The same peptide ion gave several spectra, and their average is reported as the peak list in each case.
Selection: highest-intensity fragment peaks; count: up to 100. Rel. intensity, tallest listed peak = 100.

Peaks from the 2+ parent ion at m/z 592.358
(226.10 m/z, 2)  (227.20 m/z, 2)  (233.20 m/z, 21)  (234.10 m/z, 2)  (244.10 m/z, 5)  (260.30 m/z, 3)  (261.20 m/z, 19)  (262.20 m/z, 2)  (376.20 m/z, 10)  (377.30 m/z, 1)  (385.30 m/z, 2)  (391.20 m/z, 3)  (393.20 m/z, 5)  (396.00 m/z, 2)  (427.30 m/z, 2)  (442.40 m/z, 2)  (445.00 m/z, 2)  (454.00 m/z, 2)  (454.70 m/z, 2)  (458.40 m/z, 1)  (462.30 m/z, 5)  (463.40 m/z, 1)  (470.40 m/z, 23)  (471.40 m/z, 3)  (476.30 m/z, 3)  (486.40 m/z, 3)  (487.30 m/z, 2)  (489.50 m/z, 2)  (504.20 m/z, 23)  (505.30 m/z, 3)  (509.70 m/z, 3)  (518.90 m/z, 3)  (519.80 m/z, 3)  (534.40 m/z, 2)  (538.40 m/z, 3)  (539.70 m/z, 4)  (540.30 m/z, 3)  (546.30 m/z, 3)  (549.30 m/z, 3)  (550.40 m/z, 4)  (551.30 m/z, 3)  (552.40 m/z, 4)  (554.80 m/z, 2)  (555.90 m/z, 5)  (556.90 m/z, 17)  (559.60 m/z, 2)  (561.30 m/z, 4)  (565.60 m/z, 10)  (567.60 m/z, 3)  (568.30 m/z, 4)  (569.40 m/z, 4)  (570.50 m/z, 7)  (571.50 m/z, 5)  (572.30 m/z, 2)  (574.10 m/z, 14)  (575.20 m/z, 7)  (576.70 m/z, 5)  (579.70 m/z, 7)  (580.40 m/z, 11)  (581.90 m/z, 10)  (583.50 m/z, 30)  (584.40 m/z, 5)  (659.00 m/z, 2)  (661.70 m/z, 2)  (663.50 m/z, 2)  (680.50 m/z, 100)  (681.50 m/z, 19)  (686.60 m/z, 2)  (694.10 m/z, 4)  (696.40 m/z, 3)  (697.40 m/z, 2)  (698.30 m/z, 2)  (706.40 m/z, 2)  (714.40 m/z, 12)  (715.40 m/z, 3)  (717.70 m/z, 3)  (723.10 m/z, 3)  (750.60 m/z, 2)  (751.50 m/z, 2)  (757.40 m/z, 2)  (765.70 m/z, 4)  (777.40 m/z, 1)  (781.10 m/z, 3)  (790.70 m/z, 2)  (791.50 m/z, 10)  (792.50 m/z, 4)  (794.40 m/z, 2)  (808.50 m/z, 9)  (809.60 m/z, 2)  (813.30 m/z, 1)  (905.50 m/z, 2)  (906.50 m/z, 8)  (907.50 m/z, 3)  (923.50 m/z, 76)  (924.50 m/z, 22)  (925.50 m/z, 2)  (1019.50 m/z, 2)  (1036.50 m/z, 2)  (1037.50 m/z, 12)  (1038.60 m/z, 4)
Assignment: FIDQPLPIIK (0.99)
Modified residues: none | Elemental formula: C58H94N12O14 | Monoisotopic mass: 1182.7012 Da | Species: Schizosaccharomyces pombe | Order taken from the database: F1-I2, P5-L6, P7-I8
Matched peaks: 233.20 = a2, 260.30 = y2, 261.20 = b2, 376.20 = b3, 377.30 = b3 isotope, 470.40 = y4, 471.40 = y4 isotope, 476.30 = a4, 504.20 = b4, 505.30 = b4 isotope, 663.50 = y6-NH3, 680.50 = y6, 681.50 = y6 isotope, 696.40 = b6-H2O, 714.40 = b6, 715.40 = b6 isotope, 791.50 = y7-NH3, 792.50 = y7-NH3 isotope, 808.50 = y7, 809.60 = y7 isotope, 923.50 = y8, 1037.50 = b9, 1038.60 = b9 isotope

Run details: In terms of species, the sample is from Schizosaccharomyces pombe. For these spectra the fragmentation method was CID. Fragment tolerance: 0.5 m/z.